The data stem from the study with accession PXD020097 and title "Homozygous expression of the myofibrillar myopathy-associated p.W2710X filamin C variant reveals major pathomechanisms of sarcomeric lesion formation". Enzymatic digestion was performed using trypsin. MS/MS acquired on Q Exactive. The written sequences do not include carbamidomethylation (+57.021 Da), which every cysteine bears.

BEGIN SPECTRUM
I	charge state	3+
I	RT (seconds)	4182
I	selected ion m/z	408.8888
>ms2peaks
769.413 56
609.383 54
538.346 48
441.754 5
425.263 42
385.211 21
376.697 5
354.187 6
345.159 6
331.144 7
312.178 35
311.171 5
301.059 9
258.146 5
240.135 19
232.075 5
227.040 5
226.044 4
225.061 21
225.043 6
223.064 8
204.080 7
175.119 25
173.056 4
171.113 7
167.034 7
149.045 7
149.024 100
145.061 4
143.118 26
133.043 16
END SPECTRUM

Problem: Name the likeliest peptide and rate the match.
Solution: DGLGLCALIHR
Probability correct: 99%

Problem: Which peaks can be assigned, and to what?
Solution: {"y1 +R": 175.119, "y2 +H": 312.178, "y3 +I": 425.263, "y4 +L": 538.346, "y5 +A": 609.383, "y6 +C": 769.413, "y6^2+": 385.211, "y7^2+ +L": 441.754, "b2 +DG": 173.056, "y6-17^2+": 376.697, "a2": 145.061, "a3": 258.146, "internal-GL-28": 143.118, "internal-GL": 171.113, "internal-CA-28": 204.080, "internal-CA": 232.075, "internal-GLC": 331.144, "internal-LCA": 345.159, "Imm-C(cam)": 133.043}